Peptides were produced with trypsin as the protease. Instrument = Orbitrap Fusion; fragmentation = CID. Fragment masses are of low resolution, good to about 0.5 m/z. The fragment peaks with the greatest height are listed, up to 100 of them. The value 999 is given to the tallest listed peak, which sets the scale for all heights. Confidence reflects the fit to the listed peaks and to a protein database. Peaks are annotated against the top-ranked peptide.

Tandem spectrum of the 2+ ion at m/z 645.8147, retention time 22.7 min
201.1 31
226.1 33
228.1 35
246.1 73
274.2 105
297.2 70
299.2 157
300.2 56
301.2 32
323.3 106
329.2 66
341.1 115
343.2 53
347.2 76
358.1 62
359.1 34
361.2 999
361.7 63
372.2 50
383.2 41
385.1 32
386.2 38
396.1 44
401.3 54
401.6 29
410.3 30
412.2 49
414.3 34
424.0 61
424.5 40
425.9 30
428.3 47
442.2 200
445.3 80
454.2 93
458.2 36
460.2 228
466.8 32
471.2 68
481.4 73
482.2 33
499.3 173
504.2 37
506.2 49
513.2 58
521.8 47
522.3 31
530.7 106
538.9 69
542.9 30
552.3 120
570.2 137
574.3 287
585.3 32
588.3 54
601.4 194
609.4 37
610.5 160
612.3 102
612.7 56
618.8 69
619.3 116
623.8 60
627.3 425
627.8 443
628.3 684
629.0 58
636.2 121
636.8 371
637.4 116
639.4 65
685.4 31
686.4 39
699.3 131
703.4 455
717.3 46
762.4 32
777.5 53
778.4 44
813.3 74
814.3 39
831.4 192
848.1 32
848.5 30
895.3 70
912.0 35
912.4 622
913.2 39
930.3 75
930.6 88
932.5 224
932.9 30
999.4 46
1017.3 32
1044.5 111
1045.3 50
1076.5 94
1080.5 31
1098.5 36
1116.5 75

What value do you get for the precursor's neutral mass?
First m/z − 1.00728, then × 2: 1289.615 Da.

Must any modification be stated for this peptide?
Modifications to report: none.

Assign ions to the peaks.
274.2 y2, 341.1 b3-H2O, 361.2 y3, 442.2 b4-H2O, 460.2 b4 or y4, 530.7 y9^2, 570.2 b5-H2O, 574.3 y5, 588.3 b5, 636.8 precursor-H2O^2, 685.4 y6-H2O, 686.4 y6-NH3, 699.3 b6-H2O, 703.4 y6, 717.3 b6, 831.4 b7 or y7, 912.4 b8-H2O, 932.5 y8, 999.4 b9-H2O, 1098.5 b10-H2O, 1116.5 b10

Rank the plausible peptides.
ETQTQENVSVR, high, 99%